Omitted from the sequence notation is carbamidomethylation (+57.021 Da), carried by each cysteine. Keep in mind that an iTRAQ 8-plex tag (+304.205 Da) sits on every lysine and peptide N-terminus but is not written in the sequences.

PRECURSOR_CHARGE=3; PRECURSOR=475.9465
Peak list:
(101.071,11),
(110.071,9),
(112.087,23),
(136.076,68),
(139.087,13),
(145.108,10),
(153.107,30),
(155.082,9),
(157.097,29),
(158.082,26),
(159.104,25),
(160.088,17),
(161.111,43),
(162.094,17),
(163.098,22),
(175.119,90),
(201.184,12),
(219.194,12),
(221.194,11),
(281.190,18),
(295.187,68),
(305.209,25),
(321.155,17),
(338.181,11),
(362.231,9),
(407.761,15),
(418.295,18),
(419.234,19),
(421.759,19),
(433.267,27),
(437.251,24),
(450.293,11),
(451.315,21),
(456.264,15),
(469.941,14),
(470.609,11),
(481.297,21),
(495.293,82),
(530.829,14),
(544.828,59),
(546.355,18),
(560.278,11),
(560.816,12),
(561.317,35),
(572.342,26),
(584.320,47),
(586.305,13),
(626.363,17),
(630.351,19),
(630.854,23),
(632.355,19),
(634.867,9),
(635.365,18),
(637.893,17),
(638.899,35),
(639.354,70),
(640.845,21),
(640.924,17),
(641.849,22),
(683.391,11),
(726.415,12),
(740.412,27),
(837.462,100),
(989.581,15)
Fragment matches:
  175.119 y1+
  338.181 y2+
  437.251 y3+
  584.320 y4+
  683.391 y5+
  740.412 y6+
  837.462 y7+
  419.234 y7++
  433.267 b1+
  295.187 b2++
  421.759 b5++
  989.581 b6+
  495.293 b6++
  544.828 b7++
  626.363 b8++
  321.155 y2-NH3+
  572.342 b2-NH3+
  726.415 b4-NH3+
  469.941 prec-H2O+++
  155.082 int(PG)
  157.097 int(GV)
  101.071 immonium Q
  112.087 immonium R-NH3
  136.076 immonium Y
Leading candidate: QRPGVFVYR
Assignment confidence: confident
PTMs: only the fixed ones | Chemical formula: C59[13C]7H104N19[15N]O15 | Theoretical neutral mass: 1424.8195 Da | Precursor error: -1.3 ppm | Intensity explained: 51% | Cleavages seen: 8 of 8 | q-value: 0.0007 | Protein match: Pyridine nucleotide-disulfide oxidoreductase domain-containing protein 1 (PTTT1_LOCUS9729, A0A8J9TG59) | Location: 133-141 | Observed mass: 1424.818 Da | Order taken from the database: none

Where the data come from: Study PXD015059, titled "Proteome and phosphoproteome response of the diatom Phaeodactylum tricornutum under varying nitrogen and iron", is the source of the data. Sampled organism(s): Phaeodactylum tricornutum. Conditions of this sample: material: cells. The proteins had been digested by trypsin. Acquisition was done on LTQ Orbitrap Velos.